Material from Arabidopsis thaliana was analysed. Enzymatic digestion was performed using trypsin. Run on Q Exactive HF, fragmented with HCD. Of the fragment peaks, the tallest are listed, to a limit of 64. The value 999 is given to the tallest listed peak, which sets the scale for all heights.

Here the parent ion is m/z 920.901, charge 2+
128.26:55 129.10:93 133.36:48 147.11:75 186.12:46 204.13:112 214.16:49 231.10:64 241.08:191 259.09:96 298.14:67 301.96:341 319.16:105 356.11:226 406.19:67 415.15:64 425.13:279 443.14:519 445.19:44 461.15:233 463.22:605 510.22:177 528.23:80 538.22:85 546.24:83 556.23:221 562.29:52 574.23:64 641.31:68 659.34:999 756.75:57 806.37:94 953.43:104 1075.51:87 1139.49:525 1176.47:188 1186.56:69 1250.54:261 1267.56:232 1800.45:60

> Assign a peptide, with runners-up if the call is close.
EEDSIQGEFM(+15.99)PVGSDGK 0.99

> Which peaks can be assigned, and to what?
ion	m/z
y1	147.11
y2	204.13
y3	319.16
y4	406.19
y5	463.22
y6	562.29
y7	659.34
y8	806.37
y9	953.43
y11	1139.49
y12	1267.56
b2	259.09
b4	461.15
b5	574.23
y1-H2O	129.10
y2-H2O	186.12
y11-CH4SO	1075.51
y12-NH3	1250.54
b2-H2O	241.08
b3-H2O	356.11
b4-H2O	443.14
b5-H2O	556.23
a2	231.10

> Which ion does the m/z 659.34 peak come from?
Identity of m/z 659.34: y7 - the last 7 residues (PVGSDGK), charge 1+.

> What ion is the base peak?
m/z 659.34 = y7; the last 7 residues (PVGSDGK), charge 1+.

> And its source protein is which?
T1B9.16 protein (T1B9.16, Q9SFU8), residues 264 to 280; number of other genes with the same peptide: 4.

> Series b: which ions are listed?
b2, b4 and b5.